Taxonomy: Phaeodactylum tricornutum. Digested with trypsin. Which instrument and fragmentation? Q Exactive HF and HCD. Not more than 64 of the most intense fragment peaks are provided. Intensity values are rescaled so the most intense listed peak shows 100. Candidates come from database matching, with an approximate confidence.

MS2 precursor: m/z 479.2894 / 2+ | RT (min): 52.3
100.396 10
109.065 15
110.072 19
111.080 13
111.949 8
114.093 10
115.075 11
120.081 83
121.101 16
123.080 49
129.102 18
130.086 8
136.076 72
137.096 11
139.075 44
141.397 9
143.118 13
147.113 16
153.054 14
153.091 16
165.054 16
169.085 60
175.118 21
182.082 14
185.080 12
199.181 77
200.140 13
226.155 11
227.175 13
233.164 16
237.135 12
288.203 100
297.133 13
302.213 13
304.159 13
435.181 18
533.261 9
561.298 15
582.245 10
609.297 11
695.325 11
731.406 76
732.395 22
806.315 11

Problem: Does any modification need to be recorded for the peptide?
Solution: No modification to report.

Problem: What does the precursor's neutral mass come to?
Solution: The neutral mass is 956.564 Da, from (m/z − 1.00728) × 2.

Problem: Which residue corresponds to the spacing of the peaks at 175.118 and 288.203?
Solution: That is a gap of 113.085, so it matches leucine or isoleucine (L/I) (residue mass 113.084).

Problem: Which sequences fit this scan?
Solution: LIGLGTDIR [high, 95%]

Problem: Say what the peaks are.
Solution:
| m/z | ion |
|---|---|
| 175.118 | y1+ |
| 288.203 | y2+ |
| 561.298 | y5+ |
| 731.406 | y7+ |
| 227.175 | b2+ |
| 199.181 | a2+ |

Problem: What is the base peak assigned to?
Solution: The ion at m/z 288.203 is y2+, corresponding to the last 2 residues (IR), charge 1+.

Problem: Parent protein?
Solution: Plasma membrane ATPase (ATPase2-3A, B7GE53), residues 555 to 563.

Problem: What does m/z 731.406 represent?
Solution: At m/z 731.406 the ion is y7+, which denotes the last 7 residues (GLGTDIR), charge 1+.